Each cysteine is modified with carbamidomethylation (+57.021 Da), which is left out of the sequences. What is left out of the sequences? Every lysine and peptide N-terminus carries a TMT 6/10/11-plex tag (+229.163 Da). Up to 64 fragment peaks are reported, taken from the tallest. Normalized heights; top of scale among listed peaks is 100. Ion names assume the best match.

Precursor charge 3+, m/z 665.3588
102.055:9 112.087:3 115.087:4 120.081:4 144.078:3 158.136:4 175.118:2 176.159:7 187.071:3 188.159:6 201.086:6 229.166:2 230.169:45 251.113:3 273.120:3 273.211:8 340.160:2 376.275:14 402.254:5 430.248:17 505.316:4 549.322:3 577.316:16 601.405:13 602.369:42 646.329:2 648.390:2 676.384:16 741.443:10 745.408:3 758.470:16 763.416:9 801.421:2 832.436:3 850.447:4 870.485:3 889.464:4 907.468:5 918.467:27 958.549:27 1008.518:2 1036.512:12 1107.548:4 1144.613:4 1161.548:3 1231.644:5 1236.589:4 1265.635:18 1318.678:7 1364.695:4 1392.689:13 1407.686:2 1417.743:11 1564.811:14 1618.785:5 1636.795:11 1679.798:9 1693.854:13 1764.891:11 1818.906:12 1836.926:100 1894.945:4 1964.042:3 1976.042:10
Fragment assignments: 376.275 is y1 | 505.316 is y2 | 602.369 is y3 | 758.470 is y4 | 958.549 is y6 | 1144.613 is y8 | 1231.644 is y9 | 1318.678 is y10 | 1417.743 is y11 | 1564.811 is y12 | 1693.854 is y13 | 430.248 is b2 | 577.316 is b3 | 676.384 is b4 | 763.416 is b5 | 850.447 is b6 | 907.468 is b7 | 1036.512 is b8 | 1107.548 is b9 | 1236.589 is b10 | 1392.689 is b11 | 1618.785 is b13 | 741.443 is y4-17 | 870.485 is y5-17 | 745.408 is b5-18 | 832.436 is b6-18 | 889.464 is b7-18 | 273.211 is a1 | 402.254 is a2 | 549.322 is a3 | 648.390 is a4 | 1008.518 is a8 | 1364.695 is a11 | 187.071 is int(GE) | 201.086 is int(EA) | 102.055 is immonium E | 112.087 is immonium R-17 | 120.081 is immonium F | 230.169 is whole tag
ID: AEFVSSGEAERPEK
Estimated probability: 99%
PTMs: only the fixed ones
Molecular formula: C81[13C]8H142N20[15N]2O29
Error: +1.2 ppm
Explained intensity: 59%
Bond coverage: 13 of 13
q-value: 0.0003
Precursor neutral mass: 1993.055 Da
Order not shown by the fragments: none

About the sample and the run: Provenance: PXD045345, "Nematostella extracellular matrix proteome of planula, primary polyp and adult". Taxon: Nematostella vectensis. Experimental condition: material: decellularized mesoglea (extracellular matrix). Digested with trypsin. Instrument: Q Exactive.